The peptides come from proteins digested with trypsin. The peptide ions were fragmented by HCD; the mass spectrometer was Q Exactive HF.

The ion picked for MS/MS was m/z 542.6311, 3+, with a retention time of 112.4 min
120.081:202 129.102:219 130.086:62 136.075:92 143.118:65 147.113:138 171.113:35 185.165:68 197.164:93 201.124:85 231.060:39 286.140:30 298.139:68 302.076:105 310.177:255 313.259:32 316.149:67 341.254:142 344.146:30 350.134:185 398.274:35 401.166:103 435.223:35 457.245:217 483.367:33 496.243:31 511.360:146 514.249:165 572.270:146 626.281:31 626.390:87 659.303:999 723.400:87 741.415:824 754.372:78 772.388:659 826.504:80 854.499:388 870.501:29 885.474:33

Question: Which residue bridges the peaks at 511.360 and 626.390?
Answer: The spacing of 115.030 matches aspartate (D), whose residue mass is 115.027.

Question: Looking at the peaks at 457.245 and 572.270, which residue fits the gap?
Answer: The spacing of 115.025 matches aspartate (D), whose residue mass is 115.027.

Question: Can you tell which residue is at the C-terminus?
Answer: Lysine, K.

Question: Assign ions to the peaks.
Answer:
mz,ion
147.113,y1
310.177,y2
457.245,y3
572.270,y4
659.303,y5
772.388,y6
885.474,y7
341.254,b3
398.274,b4
511.360,b5
626.390,b6
741.415,b7
854.499,b8
129.102,y1-H2O
130.086,y1-NH3
754.372,y6-H2O
723.400,b7-H2O
313.259,a3
483.367,a5
826.504,a8
143.118,int(IG-CO)
171.113,int(IG)
201.124,int(LS)
231.060,int(DD)
286.140,int(GLD)
298.139,int(LSD-H2O)
316.149,int(LSD)
344.146,int(LDD)
350.134,int(SDF)
401.166,int(GLDD)
120.081,F immonium
136.075,Y immonium

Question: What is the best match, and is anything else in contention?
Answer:
1. KVIGLDDLLSDFYK (prob. 99%)

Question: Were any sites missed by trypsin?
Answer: Yes, 1: after K1.

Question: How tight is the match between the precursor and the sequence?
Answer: Calculation gives m/z 542.6310, hence an error of +0.2 ppm.

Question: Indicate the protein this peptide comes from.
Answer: (thale cress) hypothetical protein (AT9943_LOCUS7894, A0A7G2EBP9), residues 27 to 40; number of other genes with the same peptide: 4.

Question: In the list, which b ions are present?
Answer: b3, b4, b5, b6, b7 and b8.